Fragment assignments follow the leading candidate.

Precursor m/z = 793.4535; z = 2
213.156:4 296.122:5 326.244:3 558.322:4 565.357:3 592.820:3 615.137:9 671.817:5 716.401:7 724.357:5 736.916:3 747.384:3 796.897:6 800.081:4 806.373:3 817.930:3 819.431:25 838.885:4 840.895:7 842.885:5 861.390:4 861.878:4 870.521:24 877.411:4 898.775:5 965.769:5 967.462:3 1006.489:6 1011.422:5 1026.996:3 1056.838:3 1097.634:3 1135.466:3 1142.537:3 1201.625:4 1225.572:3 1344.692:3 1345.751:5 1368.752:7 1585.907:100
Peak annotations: 213.156 is b2; 716.401 is b6; 736.916 is y13 2+; 870.521 is y8; 1097.634 is y10; 1585.907 is prec
Call: IVFENLPFPAIIGR
Reliability: 90%
Next best: none found
Modifications: none
Precursor mass error: -6.5 ppm
Explained intensity: 46%
Bonds covered: 4 of 13
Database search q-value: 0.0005
From protein: Oxidoreductase (CPM_0352, A0A1N5SWW2)
Residues: 75-88
Taxon: Cuniculiplasma divulgatum
Precursor neutral mass: 1584.892 Da
Order not shown by the fragments: F3-E4, N5-L6, P7-R14

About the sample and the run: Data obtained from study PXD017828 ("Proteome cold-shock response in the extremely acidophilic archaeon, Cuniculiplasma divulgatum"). The origin of the sample is Cuniculiplasma divulgatum. Recorded for this sample: strain: S5 (JCM 30642T); material: cells; medium: modified DSMZ medium 88. Cleaved with trypsin.